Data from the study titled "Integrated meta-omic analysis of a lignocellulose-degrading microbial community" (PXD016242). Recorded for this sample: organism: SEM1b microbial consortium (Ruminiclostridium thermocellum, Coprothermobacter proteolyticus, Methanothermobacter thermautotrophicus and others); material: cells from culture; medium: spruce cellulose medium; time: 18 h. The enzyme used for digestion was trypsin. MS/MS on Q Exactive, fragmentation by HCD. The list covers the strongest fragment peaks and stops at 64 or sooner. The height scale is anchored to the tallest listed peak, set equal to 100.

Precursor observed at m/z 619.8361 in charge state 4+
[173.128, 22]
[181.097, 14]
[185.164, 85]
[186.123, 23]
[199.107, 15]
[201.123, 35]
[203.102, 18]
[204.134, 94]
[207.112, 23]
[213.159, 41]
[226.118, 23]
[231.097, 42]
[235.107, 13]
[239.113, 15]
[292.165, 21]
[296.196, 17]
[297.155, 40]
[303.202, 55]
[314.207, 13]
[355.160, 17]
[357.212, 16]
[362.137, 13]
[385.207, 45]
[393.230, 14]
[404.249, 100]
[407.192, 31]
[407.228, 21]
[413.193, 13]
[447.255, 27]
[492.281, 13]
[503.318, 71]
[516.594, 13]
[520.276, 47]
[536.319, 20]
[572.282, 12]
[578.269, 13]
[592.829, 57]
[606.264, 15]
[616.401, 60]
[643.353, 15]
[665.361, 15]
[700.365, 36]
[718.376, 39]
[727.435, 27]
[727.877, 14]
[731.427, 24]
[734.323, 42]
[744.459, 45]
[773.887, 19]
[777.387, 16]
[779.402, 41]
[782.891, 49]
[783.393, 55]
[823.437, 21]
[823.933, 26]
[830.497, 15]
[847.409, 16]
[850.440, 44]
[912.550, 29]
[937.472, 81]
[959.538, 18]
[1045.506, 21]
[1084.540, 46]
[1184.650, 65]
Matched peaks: {"y2+ +GK": 204.134, "y3+ +V": 303.202, "y4+ +T": 404.249, "y5+ +V": 503.318, "y6+ +L": 616.401, "y7+ +Q": 744.459, "y9+ +PA": 912.550, "y15++": 823.437, "b2+ +YK": 292.165, "b3+ +D": 407.192, "b4+ +L": 520.276, "b6+ +PT": 718.376, "b13++": 782.891, "y2-H2O+": 186.123, "y7-NH3+": 727.435, "b6-H2O+": 700.365, "b7-H2O++": 407.228, "b13-H2O++": 773.887, "a4+": 492.281, "LVT-H2O internal": 296.196, "QPA internal": 297.155, "LVT internal": 314.207, "KDL internal": 357.212, "HFQ internal": 413.193, "b13++ M+1": 783.393, "y15++ M+1": 823.933}
Best hit: YKDLPTLGYTHFQPAQLVTVGK (confidence 0.99)
Modifications: none | Elemental formula: C116H178N28O32 | Monoisotopic mass: 2475.3162 Da | Bonds covered: 12 of 21 | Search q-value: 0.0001 | Protein: Adenylosuccinate lyase (Cthe_0741, A3DDE7) | Neutral mass: 2475.315 Da